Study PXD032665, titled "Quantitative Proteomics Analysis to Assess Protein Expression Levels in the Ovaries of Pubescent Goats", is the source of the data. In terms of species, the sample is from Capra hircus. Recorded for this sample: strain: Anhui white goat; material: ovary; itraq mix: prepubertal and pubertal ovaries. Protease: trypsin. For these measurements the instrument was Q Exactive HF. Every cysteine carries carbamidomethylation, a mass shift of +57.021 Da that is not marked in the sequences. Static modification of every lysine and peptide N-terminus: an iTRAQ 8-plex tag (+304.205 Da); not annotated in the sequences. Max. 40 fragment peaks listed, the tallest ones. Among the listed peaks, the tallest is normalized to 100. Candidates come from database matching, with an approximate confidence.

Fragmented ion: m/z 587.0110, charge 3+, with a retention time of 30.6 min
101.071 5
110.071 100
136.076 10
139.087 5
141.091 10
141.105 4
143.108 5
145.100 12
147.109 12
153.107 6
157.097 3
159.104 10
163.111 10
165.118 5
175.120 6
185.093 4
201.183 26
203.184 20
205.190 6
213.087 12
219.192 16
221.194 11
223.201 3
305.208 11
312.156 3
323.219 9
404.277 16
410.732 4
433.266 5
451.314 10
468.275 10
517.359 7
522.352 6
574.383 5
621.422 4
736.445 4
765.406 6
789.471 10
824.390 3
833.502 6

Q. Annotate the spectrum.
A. 451.314 = y1 +K; 522.352 = y2 +A; 621.422 = y3 +V; 736.445 = y4 +D; 833.502 = y5 +P; 404.277 = b1 +V; 517.359 = b2 +L; 574.383 = b3 +G; 789.471 = b5 +TN; 213.087 = internal PD; 110.071 = imm. H; 305.208 = intact tag

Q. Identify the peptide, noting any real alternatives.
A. VLGTNHPDVAK, probability 0.99

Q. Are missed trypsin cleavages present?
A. No missed sites.

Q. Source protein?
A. Kinesin light chain (A0A8C2S4X7), residues 342 to 352; number of other genes with the same peptide: 2.

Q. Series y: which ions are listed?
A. y1, y2, y3, y4 and y5.